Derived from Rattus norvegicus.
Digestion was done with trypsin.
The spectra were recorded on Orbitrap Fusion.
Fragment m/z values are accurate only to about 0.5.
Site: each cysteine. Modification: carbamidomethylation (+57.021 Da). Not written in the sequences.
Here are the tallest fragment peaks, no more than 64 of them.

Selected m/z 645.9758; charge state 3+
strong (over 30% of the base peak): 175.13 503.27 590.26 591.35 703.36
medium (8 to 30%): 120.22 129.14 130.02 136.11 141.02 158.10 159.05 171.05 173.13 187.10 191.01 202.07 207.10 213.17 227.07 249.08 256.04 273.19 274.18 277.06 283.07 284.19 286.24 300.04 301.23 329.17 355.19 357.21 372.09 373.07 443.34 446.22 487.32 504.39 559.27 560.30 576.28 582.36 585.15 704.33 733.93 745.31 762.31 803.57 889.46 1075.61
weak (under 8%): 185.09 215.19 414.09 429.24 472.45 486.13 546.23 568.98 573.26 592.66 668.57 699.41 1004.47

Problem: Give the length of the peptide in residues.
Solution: Length: 18 residues.

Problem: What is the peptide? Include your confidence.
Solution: FENGQWVADSVISGGVDR
Confidence: very high, 99%
Alternatives: none

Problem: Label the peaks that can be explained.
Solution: y(1)-NH3 158.10; imm W 159.05; y(1) 175.13; a(2) 249.08; b(2) 277.06; y(4)-NH3 429.24; y(4) 446.22; y(5)-NH3 486.13; y(5) 503.27; y(5) iso1 504.39; y(6)-NH3 573.26; b(5) 576.28; y(6) 590.26; y(6) iso1 591.35; y(7) 703.36; y(7) iso1 704.33; b(6)-NH3 or y(14)^2 745.31; b(6) 762.31; y(9) 889.46; y(10) 1004.47; y(11) 1075.61

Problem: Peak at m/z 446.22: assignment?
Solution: The peak at m/z 446.22 is assigned to y(4), which represents the last 4 residues (GVDR), charge 1+.

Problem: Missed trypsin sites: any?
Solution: None were missed.

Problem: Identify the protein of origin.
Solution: Protein chibby homolog 1 (Cby1, Q8K4I6), residues 54 to 71; it is shared, with other genes numbering 2.